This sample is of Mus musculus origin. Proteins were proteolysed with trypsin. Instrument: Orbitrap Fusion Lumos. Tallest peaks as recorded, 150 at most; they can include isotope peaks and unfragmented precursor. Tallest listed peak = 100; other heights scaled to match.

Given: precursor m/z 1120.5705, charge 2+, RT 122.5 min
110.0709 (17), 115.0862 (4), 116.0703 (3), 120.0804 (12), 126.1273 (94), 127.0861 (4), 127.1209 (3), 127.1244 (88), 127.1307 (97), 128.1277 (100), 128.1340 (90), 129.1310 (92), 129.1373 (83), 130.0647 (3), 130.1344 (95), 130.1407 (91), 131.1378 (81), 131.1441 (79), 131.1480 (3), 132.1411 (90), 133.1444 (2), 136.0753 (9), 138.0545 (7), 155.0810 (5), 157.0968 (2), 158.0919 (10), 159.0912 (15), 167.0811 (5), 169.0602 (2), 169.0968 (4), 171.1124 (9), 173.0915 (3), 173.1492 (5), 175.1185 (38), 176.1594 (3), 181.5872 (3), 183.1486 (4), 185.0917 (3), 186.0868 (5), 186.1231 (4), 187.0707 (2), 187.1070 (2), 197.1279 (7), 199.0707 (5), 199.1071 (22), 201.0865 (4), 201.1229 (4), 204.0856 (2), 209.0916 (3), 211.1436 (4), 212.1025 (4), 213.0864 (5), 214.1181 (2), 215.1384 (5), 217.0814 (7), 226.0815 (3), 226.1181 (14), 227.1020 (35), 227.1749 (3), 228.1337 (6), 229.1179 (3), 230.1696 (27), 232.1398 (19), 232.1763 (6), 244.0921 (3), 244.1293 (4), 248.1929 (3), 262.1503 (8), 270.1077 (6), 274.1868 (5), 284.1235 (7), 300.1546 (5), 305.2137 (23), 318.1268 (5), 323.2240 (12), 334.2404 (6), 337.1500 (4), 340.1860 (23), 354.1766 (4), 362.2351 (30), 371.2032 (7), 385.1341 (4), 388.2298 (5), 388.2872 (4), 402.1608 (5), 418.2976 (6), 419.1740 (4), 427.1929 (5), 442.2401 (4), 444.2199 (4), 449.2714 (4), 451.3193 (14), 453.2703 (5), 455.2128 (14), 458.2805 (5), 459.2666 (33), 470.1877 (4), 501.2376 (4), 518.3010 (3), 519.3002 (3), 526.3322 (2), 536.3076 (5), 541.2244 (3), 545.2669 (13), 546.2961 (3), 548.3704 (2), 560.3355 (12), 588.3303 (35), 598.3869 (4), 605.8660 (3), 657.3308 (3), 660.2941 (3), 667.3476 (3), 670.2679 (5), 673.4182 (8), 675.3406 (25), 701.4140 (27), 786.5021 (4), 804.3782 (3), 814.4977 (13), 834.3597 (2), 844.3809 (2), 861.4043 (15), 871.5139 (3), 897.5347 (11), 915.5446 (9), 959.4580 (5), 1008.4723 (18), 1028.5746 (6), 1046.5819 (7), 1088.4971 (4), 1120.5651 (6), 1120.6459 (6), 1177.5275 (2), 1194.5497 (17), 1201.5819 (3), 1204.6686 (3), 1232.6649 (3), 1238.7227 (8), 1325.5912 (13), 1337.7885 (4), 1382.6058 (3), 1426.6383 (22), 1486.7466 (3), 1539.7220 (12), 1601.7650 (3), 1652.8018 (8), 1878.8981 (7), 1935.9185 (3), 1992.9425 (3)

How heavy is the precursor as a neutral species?
Neutral mass = 2 × (m/z − 1.00728) = 2239.126 Da.

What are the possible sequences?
{"[+304.2071]-GPELLTMWFGESEANVR": "almost certain"}

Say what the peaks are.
[(175.1185, "y1"), (274.1868, "y2"), (388.2298, "y3"), (459.2666, "y4"), (675.3406, "y6"), (804.3782, "y7"), (861.4043, "y8"), (1008.4723, "y9"), (1194.5497, "y10"), (1325.5912, "y11"), (1426.6383, "y12"), (1539.7220, "y13"), (1878.8981, "y16"), (362.2351, "b1"), (588.3303, "b3"), (701.4140, "b4"), (814.4977, "b5"), (915.5446, "b6"), (1046.5819, "b7"), (1232.6649, "b8"), (158.0919, "y1-NH3"), (371.2032, "y3-NH3"), (442.2401, "y4-NH3"), (657.3308, "y6-H2O"), (844.3809, "y8-NH3"), (1177.5275, "y10-NH3"), (897.5347, "b6-H2O"), (1028.5746, "b7-H2O"), (334.2404, "a1"), (560.3355, "a3"), (673.4182, "a4"), (786.5021, "a5"), (1204.6686, "a8"), (1120.5651, "prec 2+"), (169.0602, "GE-H2O internal"), (173.0915, "EA-CO internal"), (186.0868, "AN internal"), (186.1231, "NV-CO internal"), (187.0707, "GE internal"), (197.1279, "LT-H2O internal"), (199.0707, "ES-H2O internal"), (199.1071, "PE-CO internal"), (201.0865, "EA internal"), (209.0916, "PE-H2O internal"), (214.1181, "NV internal"), (215.1384, "LT internal"), (217.0814, "ES internal"), (227.1020, "PE internal"), (227.1749, "LL internal"), (318.1268, "MW internal"), (340.1860, "PEL internal"), (402.1608, "SEAN internal"), (419.1740, "TMW internal"), (453.2703, "PELL internal"), (120.0804, "Imm-F"), (159.0912, "Imm-W"), (305.2137, "cleaved tag"), (126.1273, "tag reporter"), (127.1209, "tag reporter"), (127.1244, "tag reporter"), (127.1307, "tag reporter"), (128.1277, "tag reporter"), (128.1340, "tag reporter"), (129.1310, "tag reporter"), (129.1373, "tag reporter"), (130.1344, "tag reporter"), (130.1407, "tag reporter"), (131.1378, "tag reporter"), (131.1441, "tag reporter"), (131.1480, "tag reporter"), (132.1411, "tag reporter"), (133.1444, "tag reporter")]